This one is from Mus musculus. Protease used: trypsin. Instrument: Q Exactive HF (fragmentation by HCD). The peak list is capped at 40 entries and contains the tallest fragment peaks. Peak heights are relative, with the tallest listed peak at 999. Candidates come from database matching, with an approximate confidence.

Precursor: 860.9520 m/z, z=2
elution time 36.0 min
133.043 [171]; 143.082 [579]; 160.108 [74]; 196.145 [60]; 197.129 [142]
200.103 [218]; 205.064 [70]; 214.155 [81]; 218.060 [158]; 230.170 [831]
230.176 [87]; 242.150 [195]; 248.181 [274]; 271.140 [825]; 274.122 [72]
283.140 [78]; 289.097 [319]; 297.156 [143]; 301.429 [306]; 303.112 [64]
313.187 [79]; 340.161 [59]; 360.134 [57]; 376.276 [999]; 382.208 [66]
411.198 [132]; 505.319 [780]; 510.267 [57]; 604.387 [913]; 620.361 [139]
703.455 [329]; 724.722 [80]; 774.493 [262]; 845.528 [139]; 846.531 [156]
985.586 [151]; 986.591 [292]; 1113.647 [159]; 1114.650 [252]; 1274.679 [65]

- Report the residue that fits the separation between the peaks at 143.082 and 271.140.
  The separation is 128.058, consistent with glutamine (Q) at residue mass 128.059.

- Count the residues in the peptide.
  Number of residues: 15.

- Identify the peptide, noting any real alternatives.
  - AAQLC[Carbamidomethyl]GAGM[Oxidation]AAVVEK[TMT6plex] - 0.99

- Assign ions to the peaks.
  376.276 -> y1 | 505.319 -> y2 | 604.387 -> y3 | 703.455 -> y4 | 774.493 -> y5 | 845.528 -> y6 | 143.082 -> b2 | 271.140 -> b3 | 985.586 -> y8-CH4SO | 1113.647 -> y10-CH4SO | 200.103 -> internal AQ | 205.064 -> internal GM[Oxidation] | 214.155 -> internal QL-CO | 218.060 -> internal C[Carbamidomethyl]G | 242.150 -> internal QL | 274.122 -> internal LC[Carbamidomethyl] | 289.097 -> internal C[Carbamidomethyl]GA | 313.187 -> internal AQL | 133.043 -> C(cam) immonium | 230.170 -> tag ion

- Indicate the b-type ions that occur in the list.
  b2 and b3.

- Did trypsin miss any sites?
  Zero.

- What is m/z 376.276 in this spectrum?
  m/z 376.276 represents y1, namely the last residue (K), charge 1+.